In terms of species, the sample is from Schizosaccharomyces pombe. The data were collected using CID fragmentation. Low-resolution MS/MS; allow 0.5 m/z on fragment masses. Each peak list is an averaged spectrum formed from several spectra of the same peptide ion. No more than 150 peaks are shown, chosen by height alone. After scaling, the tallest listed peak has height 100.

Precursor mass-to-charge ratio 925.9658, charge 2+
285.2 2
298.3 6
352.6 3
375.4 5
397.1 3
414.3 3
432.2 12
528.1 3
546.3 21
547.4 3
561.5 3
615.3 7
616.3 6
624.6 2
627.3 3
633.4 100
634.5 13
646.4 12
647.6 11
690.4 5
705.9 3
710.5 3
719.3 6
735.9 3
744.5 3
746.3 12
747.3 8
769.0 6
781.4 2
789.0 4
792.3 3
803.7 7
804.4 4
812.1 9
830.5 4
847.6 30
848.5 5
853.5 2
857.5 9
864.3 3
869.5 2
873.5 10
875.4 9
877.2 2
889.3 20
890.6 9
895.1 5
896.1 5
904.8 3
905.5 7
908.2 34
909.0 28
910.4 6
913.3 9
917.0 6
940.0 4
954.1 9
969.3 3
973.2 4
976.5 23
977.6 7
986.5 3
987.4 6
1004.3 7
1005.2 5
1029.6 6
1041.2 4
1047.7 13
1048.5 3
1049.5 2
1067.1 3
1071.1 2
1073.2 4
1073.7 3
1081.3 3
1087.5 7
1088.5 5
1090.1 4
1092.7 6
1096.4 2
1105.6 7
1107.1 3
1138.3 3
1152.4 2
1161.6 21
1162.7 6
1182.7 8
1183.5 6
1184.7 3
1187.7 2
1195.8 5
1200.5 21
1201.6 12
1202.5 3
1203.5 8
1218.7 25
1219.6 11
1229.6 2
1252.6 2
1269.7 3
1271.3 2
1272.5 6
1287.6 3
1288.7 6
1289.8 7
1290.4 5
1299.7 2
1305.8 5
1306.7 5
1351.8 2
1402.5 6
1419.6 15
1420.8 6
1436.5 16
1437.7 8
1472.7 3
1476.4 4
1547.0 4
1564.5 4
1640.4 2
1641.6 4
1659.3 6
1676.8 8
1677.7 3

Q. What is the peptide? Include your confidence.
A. DLSVFQNAETLSNGSIR [very strong]

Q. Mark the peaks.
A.
y(3) 375.4
b(4)-H2O 397.1
y(4)-H2O 414.3
y(4) 432.2
y(5) 546.3
y(5) iso1 547.4
y(6)-H2O 615.3
y(6) 633.4
y(6) iso1 634.5
b(6) 690.4
y(7) 746.3
y(7) iso1 747.3
b(7) 804.4
y(15)++ 812.1
y(8)-NH3 830.5
y(8) 847.6
y(8) iso1 848.5
b(8)-H2O 857.5
b(8) 875.4
y(9) 976.5
y(9) iso1 977.6
b(9)-H2O 986.5
b(9)-NH3 987.4
y(10)-H2O 1029.6
y(10) 1047.7
y(10) iso1 1048.5
b(10)-H2O 1087.5
b(10) 1105.6
y(11) 1161.6
y(11) iso1 1162.7
b(11)-H2O 1200.5
b(11) 1218.7
b(11) iso1 1219.6
b(12)-H2O 1287.6
b(12)-NH3 1288.7
b(12) 1305.8
b(13) 1419.6
y(13) 1436.5
y(13) iso1 1437.7
b(16) 1676.8
b(16) iso1 1677.7

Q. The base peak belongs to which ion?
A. Identity of m/z 633.4: y(6) - the last 6 residues (SNGSIR), charge 1+.

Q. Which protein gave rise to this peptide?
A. GTPase-activating protein gyp7 (gyp7, Q9UUH7), residues 88 to 104.

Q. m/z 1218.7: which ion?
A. At m/z 1218.7 the ion is b(11), which denotes the first 11 residues (DLSVFQNAETL), charge 1+.